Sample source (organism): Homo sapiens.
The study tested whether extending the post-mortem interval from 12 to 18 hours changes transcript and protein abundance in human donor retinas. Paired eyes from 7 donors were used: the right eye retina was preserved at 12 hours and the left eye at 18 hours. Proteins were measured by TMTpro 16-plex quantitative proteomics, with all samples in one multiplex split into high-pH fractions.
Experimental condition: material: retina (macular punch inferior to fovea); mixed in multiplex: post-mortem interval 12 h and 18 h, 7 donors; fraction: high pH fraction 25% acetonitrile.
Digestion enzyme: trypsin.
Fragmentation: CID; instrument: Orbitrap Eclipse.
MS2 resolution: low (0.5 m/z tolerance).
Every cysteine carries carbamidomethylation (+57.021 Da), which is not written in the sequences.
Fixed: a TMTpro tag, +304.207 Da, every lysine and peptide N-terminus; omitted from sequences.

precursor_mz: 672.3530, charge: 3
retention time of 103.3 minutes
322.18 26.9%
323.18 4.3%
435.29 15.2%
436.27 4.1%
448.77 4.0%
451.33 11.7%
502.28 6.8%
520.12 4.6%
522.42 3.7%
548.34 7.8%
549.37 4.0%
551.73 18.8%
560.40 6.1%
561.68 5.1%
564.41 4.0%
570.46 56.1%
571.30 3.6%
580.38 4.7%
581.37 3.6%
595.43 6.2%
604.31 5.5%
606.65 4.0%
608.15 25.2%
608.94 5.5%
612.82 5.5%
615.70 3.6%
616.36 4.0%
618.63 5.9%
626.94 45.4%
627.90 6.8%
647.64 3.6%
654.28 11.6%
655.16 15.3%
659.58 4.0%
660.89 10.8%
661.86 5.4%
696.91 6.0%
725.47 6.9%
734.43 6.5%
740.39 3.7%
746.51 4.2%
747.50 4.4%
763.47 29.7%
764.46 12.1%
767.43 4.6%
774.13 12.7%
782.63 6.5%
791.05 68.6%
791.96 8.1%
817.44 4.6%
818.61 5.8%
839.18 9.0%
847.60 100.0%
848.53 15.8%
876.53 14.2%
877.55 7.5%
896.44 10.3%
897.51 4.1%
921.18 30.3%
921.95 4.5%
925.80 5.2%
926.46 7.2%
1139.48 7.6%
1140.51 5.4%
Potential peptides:
  FEDAENEISQLIFR | almost certain
Molecular formula: C84[13C]7H140N20[15N]2O29
Monoisotopic mass: 2014.0332 Da
Mass error: +2.0 ppm
Bond coverage: 8 of 13
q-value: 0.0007
Protein's organism: Homo sapiens
Fragment assignments:
* 322.18 = y2
* 435.29 = y3
* 436.27 = y3 13C
* 548.34 = y4
* 560.40 = y9^2
* 570.46 = b7^2
* 626.94 = b8^2
* 734.43 = b10^2
* 763.47 = y6
* 764.46 = y6 13C
* 767.43 = b4
* 791.05 = b11^2
* 847.60 = b12^2
* 876.53 = y7
* 877.55 = y7 13C
* 896.44 = b5
* 897.51 = b5 13C
* 921.18 = b13^2
* 1139.48 = b7
* 1140.51 = b7 13C